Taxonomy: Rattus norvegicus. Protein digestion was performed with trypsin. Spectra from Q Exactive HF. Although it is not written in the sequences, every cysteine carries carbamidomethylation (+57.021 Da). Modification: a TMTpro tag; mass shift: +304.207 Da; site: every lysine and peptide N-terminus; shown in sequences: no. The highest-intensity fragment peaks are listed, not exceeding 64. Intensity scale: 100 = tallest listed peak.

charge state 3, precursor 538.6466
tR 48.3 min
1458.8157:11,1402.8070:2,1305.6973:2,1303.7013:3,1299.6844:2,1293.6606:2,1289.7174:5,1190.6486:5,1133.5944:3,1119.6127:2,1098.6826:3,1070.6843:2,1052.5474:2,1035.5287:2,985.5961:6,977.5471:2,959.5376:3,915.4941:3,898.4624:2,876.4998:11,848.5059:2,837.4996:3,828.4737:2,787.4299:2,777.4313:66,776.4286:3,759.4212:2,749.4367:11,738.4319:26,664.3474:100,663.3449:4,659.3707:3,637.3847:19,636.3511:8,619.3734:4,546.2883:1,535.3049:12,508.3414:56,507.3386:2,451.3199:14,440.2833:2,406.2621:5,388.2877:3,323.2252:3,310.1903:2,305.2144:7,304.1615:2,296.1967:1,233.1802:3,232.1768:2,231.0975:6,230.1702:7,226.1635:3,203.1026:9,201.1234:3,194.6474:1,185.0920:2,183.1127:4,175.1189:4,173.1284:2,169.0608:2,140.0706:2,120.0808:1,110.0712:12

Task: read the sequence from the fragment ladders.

The uncharged mass of the precursor at m/z 538.6466 (3+) is 1612.918 Da.

y ladder as read from the C-terminus, with water plus a proton (19.018) as the base:
y1 451.3199: +432.3021 = K(+304.21)
y2 508.3414: +57.0215 = G
y3 637.3847: +129.0433 = E
y4 738.4319: +101.0472 = T
y5 837.4996: +99.0677 = V
Taking the last y ion from MH+ leaves 776.43 = a gap that this step does not resolve

b ions: N-terminus first, starting mass one proton (1.007):
b1 406.2621: +405.2548 = T with the terminal +304.21
b2 535.3049: +129.0428 = E
b3 664.3474: +129.0425 = E
b4 777.4313: +113.0839 = L/I
b5 876.4998: +99.0685 = V
b6 977.5471: +101.0473 = T
Taking water and the last b ion from MH+ leaves 618.37 = tentatively K(+304.21) + W, order unknown

The peptide matched here is TEEIVTEGK; its mass is calculated as 1612.917 Da. Caveat: nothing in these steps tells L from I.

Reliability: confident
Interpreted peaks: 173.1284 = int(VT-28), 183.1127 = int(VT-18), 201.1234 = int(VT), 203.1026 = int(TE-28), 226.1635 = y1^2, 231.0975 = int(TE), 305.2144 = whole tag, 310.1903 = y3-18^2, 406.2621 = b1, 451.3199 = y1, 508.3414 = y2, 535.3049 = b2, 619.3734 = y3-18, 636.3511 = a3, 637.3847 = y3, 664.3474 = b3, 738.4319 = y4, 749.4367 = a4, 759.4212 = b4-18, 777.4313 = b4, 837.4996 = y5, 848.5059 = a5, 876.4998 = b5, 959.5376 = b6-18, 977.5471 = b6, 1190.6486 = y8-18